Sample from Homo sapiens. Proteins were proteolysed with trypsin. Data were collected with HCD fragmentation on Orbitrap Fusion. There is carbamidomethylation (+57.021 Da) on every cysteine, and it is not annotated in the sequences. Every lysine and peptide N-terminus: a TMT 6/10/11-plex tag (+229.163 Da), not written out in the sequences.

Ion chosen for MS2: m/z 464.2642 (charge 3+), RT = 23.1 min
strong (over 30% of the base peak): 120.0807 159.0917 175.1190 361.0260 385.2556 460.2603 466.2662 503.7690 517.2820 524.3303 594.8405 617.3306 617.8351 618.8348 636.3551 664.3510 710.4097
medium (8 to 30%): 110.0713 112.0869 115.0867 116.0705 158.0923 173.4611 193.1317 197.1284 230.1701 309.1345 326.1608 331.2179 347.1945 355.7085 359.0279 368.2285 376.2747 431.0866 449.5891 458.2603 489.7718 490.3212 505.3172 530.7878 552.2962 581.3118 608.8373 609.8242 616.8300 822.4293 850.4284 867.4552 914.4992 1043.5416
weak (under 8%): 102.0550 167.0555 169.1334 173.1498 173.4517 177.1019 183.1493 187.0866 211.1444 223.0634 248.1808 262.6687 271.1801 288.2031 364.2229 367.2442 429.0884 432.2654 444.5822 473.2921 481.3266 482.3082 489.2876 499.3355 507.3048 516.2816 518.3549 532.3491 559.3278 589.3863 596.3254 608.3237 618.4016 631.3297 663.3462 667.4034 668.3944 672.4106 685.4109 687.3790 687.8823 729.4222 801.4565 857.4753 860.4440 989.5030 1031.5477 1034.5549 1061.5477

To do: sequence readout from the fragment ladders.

The neutral mass is 1389.771 Da for the 3+ precursor at m/z 464.2642.

y ladder from the C-terminus, baseline water + proton = 19.018:
y1 175.1190: +156.1012 = R
y2 288.2031: +113.0841 = L/I
y3 385.2556: +97.0525 = P
The last y ion falls 1005.52 short of MH+, which corresponds to a gap (residues unknown)

b ions: N-terminus first, starting mass one proton (1.007):
b1 331.2179: +330.2106 = T with the terminal +229.16
b2 460.2603: +129.0424 = E
b3 517.2820: +57.0217 = G
b4 664.3510: +147.0690 = F
b5 850.4284: +186.0774 = W

The complement of y 385.2556 lies 156.10 from b 850.4284: R

Sequence matched: TEGFWRPLR (theoretical mass 1389.772 Da). The steps do not tell L from I, so the letters chosen there are not shown by the ladders.

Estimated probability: 0.99
Peak annotations: [(175.1190, "y1"), (288.2031, "y2"), (385.2556, "y3"), (193.1317, "y3++"), (271.1801, "y4++"), (364.2229, "y5++"), (466.2662, "y7++"), (530.7878, "y8++"), (331.2179, "b1"), (460.2603, "b2"), (517.2820, "b3"), (664.3510, "b4"), (850.4284, "b5"), (503.7690, "b6++"), (552.2962, "b7++"), (608.8373, "b8++"), (158.0923, "y1-NH3"), (367.2442, "y3-H2O"), (368.2285, "y3-NH3"), (524.3303, "y4-NH3"), (262.6687, "y4-NH3++"), (710.4097, "y5-NH3"), (355.7085, "y5-NH3++"), (857.4753, "y6-NH3"), (914.4992, "y7-NH3"), (1043.5416, "y8-NH3"), (989.5030, "b6-NH3"), (432.2654, "a2"), (489.2876, "a3"), (636.3551, "a4"), (822.4293, "a5"), (458.2603, "parent-H2O+++"), (183.1493, "internal PL-CO"), (211.1444, "internal PL"), (102.0550, "immonium E"), (112.0869, "immonium R-NH3"), (120.0807, "immonium F"), (159.0917, "immonium W"), (230.1701, "tag ion")]